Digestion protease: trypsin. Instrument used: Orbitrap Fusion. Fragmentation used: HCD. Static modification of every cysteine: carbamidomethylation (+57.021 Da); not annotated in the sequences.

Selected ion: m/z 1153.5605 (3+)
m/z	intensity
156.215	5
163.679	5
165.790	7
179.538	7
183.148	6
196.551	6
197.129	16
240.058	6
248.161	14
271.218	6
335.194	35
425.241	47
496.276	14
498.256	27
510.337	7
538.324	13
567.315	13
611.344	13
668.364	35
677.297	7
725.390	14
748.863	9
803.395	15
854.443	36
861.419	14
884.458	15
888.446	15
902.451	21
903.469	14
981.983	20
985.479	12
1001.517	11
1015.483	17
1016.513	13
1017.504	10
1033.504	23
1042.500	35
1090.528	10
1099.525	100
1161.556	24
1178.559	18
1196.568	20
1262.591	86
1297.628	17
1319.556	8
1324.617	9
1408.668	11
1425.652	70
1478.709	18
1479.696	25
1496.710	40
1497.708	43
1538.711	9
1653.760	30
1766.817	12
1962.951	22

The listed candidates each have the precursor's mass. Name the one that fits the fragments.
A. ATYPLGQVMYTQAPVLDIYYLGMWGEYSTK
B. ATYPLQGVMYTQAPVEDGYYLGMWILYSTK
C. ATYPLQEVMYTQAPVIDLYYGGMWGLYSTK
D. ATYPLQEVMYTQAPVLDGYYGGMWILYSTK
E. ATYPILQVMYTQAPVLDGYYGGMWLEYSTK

Choice C (ATYPLQEVMYTQAPVIDLYYGGMWGLYSTK).

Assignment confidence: 0.99
Annotated peaks: 1099.525 is y10 | 1262.591 is y11 | 1425.652 is b12 | 425.241 is internal PVID | 1497.708 is b13 M+1 | 1496.710 is b13 | 854.443 is y7 | 335.194 is y3 | 668.364 is y6 | 1042.500 is y9 | 1653.760 is y14 | 498.256 is y4 | 1479.696 is b13-NH3 | 1033.504 is b9 | 1962.951 is y17 | 902.451 is b8 | 1196.568 is b10 | 981.983 is y17++ | 1478.709 is b13-H2O | 1178.559 is b10-H2O | 1015.483 is b9-H2O | 1297.628 is b11 | 197.129 is internal PV | 803.395 is b7 | 884.458 is b8-H2O | 248.161 is y2 | 538.324 is internal PVIDL | 611.344 is y5 | 567.315 is internal PLQEV | 985.479 is y8 | 1408.668 is b12-NH3 | 1017.504 is y18++ | 1538.711 is y13